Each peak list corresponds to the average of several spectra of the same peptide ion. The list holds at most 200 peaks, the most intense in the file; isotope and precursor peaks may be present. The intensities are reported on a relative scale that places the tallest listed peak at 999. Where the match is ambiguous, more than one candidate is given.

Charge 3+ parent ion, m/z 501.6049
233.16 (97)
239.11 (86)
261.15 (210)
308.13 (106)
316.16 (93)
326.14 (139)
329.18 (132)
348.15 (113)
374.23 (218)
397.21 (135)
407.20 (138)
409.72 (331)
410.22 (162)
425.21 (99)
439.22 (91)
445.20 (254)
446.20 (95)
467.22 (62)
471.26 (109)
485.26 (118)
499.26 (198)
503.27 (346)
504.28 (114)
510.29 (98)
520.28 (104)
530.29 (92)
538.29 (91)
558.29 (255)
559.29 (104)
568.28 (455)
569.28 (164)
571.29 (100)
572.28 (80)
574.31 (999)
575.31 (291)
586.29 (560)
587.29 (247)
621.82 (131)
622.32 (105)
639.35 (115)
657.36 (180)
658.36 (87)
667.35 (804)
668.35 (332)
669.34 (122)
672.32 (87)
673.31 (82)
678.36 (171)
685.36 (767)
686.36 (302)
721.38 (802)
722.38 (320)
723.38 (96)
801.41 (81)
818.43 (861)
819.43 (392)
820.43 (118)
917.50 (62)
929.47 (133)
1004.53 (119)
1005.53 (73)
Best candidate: FITHSVPFAEINK
Posterior probability: 0.99
Modifications: none | Chemical formula: C71H107N17O19 | Intensity explained: 90% | From protein: Alcohol dehydrogenase 1 (ADH1, P00333) | Protein positions: 348-360
Assignments: 233.16 a2, 239.11 int. TH, 308.13 int. THS-H2O, 316.16 int. PFA, 326.14 int. THS, 348.15 int. FAE, 374.23 y3, 409.72 y7^2, 410.22 y7^2+i, 425.21 int. THSV, 439.22 int. ITHS, 445.20 int. PFAE, 446.20 int. PFAE+i, 471.26 a4, 485.26 y4-H2O, 499.26 b4, 503.27 y4, 504.28 y4+i, 558.29 a5, 559.29 a5+i, 568.28 b5-H2O, 569.28 b5-H2O+i, 571.29 y10^2, 574.31 y5, 575.31 y5+i, 586.29 b5, 587.29 b5+i, 621.82 b11^2, 622.32 b11^2+i, 657.36 a6, 658.36 a6+i, 667.35 b6-H2O, 668.35 b6-H2O+i, 669.34 b6-H2O+2i, 672.32 int. PFAEIN, 678.36 y12^2, 685.36 b6, 686.36 b6+i, 721.38 y6, 722.38 y6+i, 723.38 y6+2i, 801.41 y7-NH3, 818.43 y7, 819.43 y7+i, 820.43 y7+2i, 917.50 y8, 929.47 b8, 1004.53 y9, 1005.53 y9+i

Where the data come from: The sample comes from Zea mays. The peptide ions were fragmented by CID.